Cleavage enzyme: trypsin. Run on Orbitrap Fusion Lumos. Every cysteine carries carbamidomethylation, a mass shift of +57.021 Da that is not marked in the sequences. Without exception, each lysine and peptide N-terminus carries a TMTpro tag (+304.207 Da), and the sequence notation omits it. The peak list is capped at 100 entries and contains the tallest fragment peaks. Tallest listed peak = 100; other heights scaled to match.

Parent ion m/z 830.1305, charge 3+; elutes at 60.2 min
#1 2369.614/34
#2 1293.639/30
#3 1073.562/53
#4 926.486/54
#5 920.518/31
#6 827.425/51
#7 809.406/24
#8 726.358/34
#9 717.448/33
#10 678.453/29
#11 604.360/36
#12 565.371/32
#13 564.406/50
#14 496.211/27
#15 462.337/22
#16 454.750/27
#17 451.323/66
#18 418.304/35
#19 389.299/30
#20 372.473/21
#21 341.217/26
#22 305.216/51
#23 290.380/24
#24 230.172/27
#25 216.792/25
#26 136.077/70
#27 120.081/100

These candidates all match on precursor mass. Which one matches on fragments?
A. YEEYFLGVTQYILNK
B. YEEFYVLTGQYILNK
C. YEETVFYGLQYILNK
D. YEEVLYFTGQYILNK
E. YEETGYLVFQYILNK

Final answer: C, YEETVFYGLQYILNK. Looking at matched b and y ions, we get 4 for A, 4 for B, 8 for C, 4 for D and 5 for E.

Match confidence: confident
Ions assigned: imm F at 120.08; imm Y at 136.08; whole tag at 305.22; y1 at 451.32; y2 at 565.37; y3 at 678.45; b3 at 726.36; b4-H2O at 809.41; b4 at 827.43; b5 at 926.49; b6 at 1073.56; b8 at 1293.64